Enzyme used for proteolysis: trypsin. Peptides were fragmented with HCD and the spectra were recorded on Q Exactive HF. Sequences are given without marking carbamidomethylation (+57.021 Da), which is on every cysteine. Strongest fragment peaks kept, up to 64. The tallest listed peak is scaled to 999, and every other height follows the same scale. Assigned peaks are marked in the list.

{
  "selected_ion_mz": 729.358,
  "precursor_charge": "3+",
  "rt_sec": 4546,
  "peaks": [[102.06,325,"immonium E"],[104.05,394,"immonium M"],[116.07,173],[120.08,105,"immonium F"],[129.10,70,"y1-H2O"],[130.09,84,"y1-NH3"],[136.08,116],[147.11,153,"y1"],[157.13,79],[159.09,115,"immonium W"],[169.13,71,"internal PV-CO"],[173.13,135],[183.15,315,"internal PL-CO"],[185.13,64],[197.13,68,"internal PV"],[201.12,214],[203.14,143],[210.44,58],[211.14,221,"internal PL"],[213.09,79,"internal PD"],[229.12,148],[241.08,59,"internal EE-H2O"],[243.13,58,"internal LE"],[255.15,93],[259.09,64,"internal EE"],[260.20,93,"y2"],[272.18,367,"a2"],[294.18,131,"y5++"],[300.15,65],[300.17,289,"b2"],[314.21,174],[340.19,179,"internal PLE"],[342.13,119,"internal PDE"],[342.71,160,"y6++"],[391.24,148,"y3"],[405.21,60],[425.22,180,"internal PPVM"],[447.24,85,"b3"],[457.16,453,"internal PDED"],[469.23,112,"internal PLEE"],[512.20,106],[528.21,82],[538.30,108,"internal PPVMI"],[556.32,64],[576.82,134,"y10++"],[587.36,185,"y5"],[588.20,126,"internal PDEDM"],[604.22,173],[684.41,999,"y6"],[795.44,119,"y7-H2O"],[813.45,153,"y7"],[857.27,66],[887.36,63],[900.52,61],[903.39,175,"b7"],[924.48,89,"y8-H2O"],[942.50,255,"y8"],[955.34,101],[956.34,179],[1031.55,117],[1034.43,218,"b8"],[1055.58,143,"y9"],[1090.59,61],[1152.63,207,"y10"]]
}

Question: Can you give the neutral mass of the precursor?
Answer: Applying (m/z − 1.00728) × 3 yields 2185.052 Da.

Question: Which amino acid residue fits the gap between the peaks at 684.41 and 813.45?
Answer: Gap: 129.04 | Match: glutamate (E) | Residue mass: 129.04

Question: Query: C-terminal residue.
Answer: That is lysine (K).

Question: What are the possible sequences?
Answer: WLFPDEDMPLEEPPVMIK, 99%

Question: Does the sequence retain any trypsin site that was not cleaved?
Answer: No missed cleavages.

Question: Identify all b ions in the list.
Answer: b2, b3, b7 and b8.

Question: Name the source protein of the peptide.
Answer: Reticulocalbin-2-like (LOC116288785, A0A6P8HFX3, Actinia tenebrosa), residues 317 to 334.